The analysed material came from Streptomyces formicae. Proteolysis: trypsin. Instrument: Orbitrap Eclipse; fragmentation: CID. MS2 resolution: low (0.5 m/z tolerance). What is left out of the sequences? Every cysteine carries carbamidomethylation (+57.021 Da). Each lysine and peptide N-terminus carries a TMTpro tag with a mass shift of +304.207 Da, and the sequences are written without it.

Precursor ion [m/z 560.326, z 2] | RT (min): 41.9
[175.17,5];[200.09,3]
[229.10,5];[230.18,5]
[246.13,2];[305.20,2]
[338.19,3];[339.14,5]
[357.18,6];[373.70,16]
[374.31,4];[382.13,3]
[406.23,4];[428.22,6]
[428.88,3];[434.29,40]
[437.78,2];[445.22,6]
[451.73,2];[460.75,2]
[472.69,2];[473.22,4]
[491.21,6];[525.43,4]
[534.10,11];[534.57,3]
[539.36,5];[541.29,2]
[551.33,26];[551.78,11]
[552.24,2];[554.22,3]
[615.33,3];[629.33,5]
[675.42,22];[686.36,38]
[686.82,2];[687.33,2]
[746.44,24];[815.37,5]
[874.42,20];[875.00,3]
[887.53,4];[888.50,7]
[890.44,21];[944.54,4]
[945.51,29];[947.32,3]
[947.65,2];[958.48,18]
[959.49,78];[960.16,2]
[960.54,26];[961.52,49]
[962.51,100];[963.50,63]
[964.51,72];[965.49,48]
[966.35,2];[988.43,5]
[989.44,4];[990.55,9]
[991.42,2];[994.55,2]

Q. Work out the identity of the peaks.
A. y1 +R = 175.17; y2 +A = 246.13; y3 +Q = 374.31; y4 +A = 445.22; y6 +AL = 629.33; y7 +G = 686.36; b1 +E = 434.29; b2 +G = 491.21; b4 +AL = 675.42; b5 +A = 746.44; b6 +Q = 874.42; b7 +A = 945.51; y2-NH3 = 229.10; y3-NH3 = 357.18; y4-NH3 = 428.22; y5-NH3 = 541.29; b2-H2O = 473.22; a1 = 406.23; precursor-H2O^2 = 551.33

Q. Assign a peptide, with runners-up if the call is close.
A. EGALAQAR (99%)

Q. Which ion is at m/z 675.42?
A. The peak at m/z 675.42 is the ion b4, which here means the first 4 residues (EGAL), charge 1+.

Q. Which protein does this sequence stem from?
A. Glutamyl-tRNA(Gln) amidotransferase subunit A (gatA, A0ABY3WLT0), residues 52 to 59.